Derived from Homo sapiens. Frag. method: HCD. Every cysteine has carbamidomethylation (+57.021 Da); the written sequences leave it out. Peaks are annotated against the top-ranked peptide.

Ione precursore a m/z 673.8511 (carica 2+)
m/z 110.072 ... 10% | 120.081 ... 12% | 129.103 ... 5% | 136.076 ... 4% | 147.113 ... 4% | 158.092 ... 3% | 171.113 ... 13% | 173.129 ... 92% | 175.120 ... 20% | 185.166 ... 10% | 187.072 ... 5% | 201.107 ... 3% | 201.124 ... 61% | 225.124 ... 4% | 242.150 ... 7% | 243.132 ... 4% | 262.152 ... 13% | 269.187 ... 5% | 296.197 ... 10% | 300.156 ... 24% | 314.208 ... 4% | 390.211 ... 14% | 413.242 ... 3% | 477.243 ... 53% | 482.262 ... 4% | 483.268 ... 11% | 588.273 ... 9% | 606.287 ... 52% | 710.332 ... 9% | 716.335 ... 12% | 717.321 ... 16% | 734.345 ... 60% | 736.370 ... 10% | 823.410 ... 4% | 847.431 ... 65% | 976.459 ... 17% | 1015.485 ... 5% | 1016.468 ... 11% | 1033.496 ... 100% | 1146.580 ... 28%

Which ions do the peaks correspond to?
y1-NH3 158.092
LG internal 171.113
a2 173.129
y1 175.120
GE internal 187.072
b2 201.124
LQ internal 242.150
y2 262.152
b3-H2O 296.197
LGE internal 300.156
b3 314.208
y3 390.211
LLGE internal 413.242
y4 477.243
b5-H2O 482.262
y5-H2O 588.273
y5 606.287
y6-H2O 716.335
y6-NH3 717.321
y6 734.345
y7 847.431
y9-H2O 1015.485
y9-NH3 1016.468
y9 1033.496
y10 1146.580

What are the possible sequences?
SLLGELQESQSR
Assignment confidence: secure, 99%

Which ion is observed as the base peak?
m/z 1033.496 is labelled y9, which refers to the last 9 residues (GELQESQSR), charge 1+.

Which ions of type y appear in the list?
y1, y2, y3, y4, y5, y6, y7, y9 and y10.

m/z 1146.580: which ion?
What appears at m/z 1146.580 is y10, namely the last 10 residues (LGELQESQSR), charge 1+.